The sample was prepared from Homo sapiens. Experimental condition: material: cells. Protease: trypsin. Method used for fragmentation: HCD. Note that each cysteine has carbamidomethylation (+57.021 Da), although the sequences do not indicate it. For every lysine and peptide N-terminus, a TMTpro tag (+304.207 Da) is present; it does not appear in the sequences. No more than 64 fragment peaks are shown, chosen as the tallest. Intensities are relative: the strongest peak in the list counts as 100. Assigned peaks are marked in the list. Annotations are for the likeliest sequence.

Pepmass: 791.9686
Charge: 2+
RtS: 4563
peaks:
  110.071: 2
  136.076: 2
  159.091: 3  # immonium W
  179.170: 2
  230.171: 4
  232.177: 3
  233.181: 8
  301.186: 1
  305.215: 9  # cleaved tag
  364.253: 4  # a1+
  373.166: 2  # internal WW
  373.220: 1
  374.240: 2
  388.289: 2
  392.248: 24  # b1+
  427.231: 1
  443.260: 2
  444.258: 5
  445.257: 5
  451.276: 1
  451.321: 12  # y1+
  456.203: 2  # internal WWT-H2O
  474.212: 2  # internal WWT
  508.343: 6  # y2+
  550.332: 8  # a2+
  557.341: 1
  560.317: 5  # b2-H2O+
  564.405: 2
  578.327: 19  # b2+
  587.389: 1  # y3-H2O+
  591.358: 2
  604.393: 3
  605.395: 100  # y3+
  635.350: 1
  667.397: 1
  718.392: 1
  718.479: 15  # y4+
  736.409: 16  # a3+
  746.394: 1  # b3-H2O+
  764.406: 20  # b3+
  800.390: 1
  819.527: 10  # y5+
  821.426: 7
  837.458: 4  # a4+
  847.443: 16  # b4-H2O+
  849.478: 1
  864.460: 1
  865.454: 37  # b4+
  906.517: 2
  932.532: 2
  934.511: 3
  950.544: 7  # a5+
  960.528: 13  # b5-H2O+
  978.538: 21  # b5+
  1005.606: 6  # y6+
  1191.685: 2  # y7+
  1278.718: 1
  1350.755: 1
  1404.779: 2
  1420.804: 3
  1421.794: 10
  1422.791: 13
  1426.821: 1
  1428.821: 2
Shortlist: {"SWWTLPGK": 0.99}
PTMs: only the fixed ones | Formula: C64[13C]14H117N13[15N]4O17 | Intensity explained: 78% | Precursor neutral mass: 1581.923 Da | Stretches of unproven order: none